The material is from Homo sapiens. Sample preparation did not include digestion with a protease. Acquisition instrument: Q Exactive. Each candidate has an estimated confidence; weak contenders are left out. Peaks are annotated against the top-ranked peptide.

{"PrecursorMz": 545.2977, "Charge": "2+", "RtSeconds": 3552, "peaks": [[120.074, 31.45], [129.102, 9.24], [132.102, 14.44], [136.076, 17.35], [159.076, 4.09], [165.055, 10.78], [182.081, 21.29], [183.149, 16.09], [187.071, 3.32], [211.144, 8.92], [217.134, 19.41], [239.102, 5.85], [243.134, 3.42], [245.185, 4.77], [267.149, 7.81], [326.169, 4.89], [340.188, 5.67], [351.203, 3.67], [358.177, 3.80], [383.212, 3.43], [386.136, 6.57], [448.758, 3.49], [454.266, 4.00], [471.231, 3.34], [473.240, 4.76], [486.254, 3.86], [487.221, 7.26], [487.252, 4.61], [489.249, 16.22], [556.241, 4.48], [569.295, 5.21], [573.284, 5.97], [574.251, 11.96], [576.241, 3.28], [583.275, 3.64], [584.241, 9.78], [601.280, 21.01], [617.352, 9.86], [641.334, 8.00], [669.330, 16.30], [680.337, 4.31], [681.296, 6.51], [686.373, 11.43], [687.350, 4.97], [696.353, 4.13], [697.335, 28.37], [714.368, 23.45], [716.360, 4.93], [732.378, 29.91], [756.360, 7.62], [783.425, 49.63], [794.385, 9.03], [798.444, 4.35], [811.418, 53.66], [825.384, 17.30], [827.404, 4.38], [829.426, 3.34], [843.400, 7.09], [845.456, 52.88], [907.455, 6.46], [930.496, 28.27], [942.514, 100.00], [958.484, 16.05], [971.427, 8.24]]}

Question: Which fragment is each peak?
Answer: 132.102 is y1 +L, 245.185 is y2 +L, 489.249 is y4 +DE, 617.352 is y5 +K, 732.378 is y6 +D, 845.456 is y7 +L, 942.514 is y8 +P, 473.240 is b4, 716.360 is b6 +KD, 958.484 is b8 +EL, 714.368 is y6-H2O, 358.177 is y6-NH3++, 827.404 is b7-H2O, 471.231 is b8-NH3++, 217.134 is a2, 930.496 is a8, 326.169 is PLD internal, 454.266 is PLDK internal, 486.254 is KDEL internal, 569.295 is PLDKD internal

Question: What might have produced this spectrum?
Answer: FPLDKDELL
Posterior probability: 0.99

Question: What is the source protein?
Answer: WD repeat- and FYVE domain-containing protein 4 (WDFY4, Q6ZS81), residues 177 to 185.

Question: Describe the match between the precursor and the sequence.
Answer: Calc. m/z 545.2950, error +5.0 ppm.

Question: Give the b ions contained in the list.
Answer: b4, b6 and b8.